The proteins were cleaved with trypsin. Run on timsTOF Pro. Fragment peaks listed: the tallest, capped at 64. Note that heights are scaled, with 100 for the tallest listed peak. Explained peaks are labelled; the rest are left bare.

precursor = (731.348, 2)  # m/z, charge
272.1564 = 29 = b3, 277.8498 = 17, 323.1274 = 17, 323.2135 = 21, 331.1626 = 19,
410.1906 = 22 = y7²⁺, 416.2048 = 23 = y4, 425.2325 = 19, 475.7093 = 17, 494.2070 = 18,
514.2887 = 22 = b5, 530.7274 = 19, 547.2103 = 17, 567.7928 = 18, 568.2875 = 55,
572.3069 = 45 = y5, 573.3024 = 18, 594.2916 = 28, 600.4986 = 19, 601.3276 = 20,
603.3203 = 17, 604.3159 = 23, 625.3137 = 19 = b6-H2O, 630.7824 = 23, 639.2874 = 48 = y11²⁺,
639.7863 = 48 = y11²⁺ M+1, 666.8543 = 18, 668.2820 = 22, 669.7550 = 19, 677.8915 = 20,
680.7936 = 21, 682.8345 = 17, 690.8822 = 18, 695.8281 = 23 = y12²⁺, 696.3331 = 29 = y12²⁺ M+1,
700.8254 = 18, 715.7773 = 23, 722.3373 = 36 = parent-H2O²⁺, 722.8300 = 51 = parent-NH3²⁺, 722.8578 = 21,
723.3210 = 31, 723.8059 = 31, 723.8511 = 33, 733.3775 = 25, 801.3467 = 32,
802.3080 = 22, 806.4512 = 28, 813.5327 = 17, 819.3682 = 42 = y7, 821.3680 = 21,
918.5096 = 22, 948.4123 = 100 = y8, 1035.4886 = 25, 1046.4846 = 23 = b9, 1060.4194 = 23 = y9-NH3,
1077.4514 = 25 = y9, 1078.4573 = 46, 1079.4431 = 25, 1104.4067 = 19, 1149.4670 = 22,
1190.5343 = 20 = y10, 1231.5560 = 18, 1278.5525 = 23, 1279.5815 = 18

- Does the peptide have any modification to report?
  Yes. The peptide carries the following: carbamidomethylation on C8.

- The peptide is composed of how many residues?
  It contains 13 residues.

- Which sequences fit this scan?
  ALSIEESC(cam)RPGDK, 99%

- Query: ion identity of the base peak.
  That's y8 at m/z 948.4123, in other words the last 8 residues (ESCRPGDK), charge 1+.

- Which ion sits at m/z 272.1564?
  It is b3 at m/z 272.1564: the first 3 residues (ALS), charge 1+.